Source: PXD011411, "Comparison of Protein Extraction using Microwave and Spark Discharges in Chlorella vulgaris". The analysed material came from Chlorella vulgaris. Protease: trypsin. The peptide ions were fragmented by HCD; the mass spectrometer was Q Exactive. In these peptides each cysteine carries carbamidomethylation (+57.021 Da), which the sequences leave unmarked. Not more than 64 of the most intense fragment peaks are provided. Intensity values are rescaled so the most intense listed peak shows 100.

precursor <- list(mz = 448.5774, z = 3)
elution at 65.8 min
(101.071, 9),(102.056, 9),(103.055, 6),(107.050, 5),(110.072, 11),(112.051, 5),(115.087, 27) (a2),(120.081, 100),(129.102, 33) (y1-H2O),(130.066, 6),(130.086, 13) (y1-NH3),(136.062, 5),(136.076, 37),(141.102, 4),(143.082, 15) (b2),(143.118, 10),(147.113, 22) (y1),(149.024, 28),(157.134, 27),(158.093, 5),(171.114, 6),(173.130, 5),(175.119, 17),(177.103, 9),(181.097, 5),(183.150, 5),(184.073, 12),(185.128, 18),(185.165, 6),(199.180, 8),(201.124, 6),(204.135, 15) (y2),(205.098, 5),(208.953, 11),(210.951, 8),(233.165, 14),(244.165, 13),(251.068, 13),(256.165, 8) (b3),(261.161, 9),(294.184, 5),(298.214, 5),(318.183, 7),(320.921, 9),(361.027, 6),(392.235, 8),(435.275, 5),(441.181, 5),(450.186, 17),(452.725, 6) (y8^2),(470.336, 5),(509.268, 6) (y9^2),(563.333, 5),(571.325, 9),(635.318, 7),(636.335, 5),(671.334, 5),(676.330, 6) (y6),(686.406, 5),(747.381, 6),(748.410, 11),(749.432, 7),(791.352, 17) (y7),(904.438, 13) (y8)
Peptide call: AALALLDDNKDGK (99%)
Calculated monoisotopic mass: 1342.7092 Da | Precursor error: +0.8 ppm | Backbone bonds with an ion: 8 of 12 | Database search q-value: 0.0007 | Species: Chlorella vulgaris | Neutral mass: 1342.710 Da